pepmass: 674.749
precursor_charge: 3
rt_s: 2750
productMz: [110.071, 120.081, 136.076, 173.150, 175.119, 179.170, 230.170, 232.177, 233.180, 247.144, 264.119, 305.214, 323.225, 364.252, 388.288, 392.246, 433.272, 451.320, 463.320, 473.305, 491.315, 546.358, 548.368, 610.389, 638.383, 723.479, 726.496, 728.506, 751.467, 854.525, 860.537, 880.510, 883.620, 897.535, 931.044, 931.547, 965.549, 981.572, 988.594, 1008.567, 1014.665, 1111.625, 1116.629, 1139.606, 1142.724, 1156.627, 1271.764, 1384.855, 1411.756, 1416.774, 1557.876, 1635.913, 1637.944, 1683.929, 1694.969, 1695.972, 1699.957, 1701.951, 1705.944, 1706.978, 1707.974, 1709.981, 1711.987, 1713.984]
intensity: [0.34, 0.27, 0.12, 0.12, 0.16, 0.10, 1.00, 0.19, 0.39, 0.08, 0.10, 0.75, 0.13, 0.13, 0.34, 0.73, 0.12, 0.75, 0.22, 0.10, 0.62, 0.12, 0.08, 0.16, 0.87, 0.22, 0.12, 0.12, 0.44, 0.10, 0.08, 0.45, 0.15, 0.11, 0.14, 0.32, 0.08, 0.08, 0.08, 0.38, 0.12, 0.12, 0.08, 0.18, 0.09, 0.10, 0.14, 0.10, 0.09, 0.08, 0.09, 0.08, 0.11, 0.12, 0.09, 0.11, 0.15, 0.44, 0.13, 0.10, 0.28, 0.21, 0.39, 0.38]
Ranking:
1. (tmtpro)-SVFLEQMK(tmtpro)K(tmtpro) (prob. 0.99)
Explained intensity: 46%
Cleavages seen: 8 of 8
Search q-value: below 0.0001
From protein: eIF5-mimic protein 2 (BZW1, Q7L1Q6)
Residues: 391-399
Protein's organism: Homo sapiens
Precursor neutral mass: 2021.225 Da
Residues the ladder does not order: none
Fragment annotation:
* 120.081 = imm(F)
* 247.144 = int. VF
* 305.214 = tag ion
* 364.252 = a1
* 392.246 = b1
* 451.320 = y1
* 463.320 = a2
* 473.305 = b2-H2O
* 491.315 = b2
* 610.389 = a3
* 638.383 = b3
* 751.467 = b4
* 880.510 = b5
* 883.620 = y2
* 1008.567 = b6
* 1014.665 = y3
* 1139.606 = b7
* 1142.724 = y4
* 1271.764 = y5
* 1384.855 = y6

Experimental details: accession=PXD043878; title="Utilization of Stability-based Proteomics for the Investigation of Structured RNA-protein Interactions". Species sampled: Homo sapiens. Protease: trypsin. Fragmentation: HCD; instrument: Orbitrap Exploris 480.